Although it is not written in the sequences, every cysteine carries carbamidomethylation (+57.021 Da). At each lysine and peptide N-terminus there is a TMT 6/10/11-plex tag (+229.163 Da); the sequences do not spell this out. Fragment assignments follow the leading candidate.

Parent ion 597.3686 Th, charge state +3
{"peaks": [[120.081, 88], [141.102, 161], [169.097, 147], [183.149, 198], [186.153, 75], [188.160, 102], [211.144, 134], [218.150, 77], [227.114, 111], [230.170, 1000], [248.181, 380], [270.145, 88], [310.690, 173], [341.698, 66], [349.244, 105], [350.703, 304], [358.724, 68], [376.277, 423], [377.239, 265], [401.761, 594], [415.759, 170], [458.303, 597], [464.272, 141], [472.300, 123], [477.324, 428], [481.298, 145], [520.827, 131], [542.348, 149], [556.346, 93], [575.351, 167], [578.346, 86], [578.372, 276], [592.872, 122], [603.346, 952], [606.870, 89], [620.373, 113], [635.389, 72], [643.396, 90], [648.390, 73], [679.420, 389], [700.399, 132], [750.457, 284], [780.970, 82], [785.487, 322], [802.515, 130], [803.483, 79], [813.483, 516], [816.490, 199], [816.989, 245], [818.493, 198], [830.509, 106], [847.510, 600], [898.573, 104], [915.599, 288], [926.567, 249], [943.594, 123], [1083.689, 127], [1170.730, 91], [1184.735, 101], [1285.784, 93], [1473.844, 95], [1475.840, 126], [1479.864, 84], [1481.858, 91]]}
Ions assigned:
* 376.277 = y1
* 477.324 = y2
* 578.372 = y3
* 679.420 = y4
* 750.457 = y5
* 847.510 = y6
* 1170.730 = y9
* 377.239 = b1
* 464.272 = b2
* 620.373 = b3
* 310.690 = b3^2+
* 830.509 = b5
* 415.759 = b5^2+
* 943.594 = b6
* 472.300 = b6^2+
* 520.827 = b7^2+
* 556.346 = b8^2+
* 606.870 = b9^2+
* 603.346 = b3-17
* 700.399 = b4-17
* 350.703 = b4-17^2+
* 813.483 = b5-17
* 926.567 = b6-17
* 648.390 = b10-18^2+
* 349.244 = a1
* 802.515 = a5
* 915.599 = a6
* 141.102 = internal PA-28
* 169.097 = internal PA
* 183.149 = internal PL-28
* 211.144 = internal PL
* 270.145 = internal PAT
* 120.081 = imm(F)
* 230.170 = intact tag
First choice: FSRPLLPATTTK (very high, 99%)
Mods: only the fixed ones
Formula: C77[13C]8H142N18[15N]2O21
Monoisotopic mass: 1789.0867 Da
Precursor mass error: -1.6 ppm
Share of listed intensity explained: 64%
Cleavages seen: 10 of 11
Protein: Pleckstrin and Sec7 domain containing 3 (Psd3, A0A8I5Y8H6)
Position in protein: 1163-1174
Protein's organism: Rattus norvegicus

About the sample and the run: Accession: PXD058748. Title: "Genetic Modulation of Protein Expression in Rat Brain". organism=Rattus norvegicus. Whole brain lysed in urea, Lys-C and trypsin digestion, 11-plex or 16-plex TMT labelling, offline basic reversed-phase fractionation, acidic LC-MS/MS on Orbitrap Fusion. Proteolysis: trypsin. Acquisition details: instrument Orbitrap Fusion, fragmentation HCD.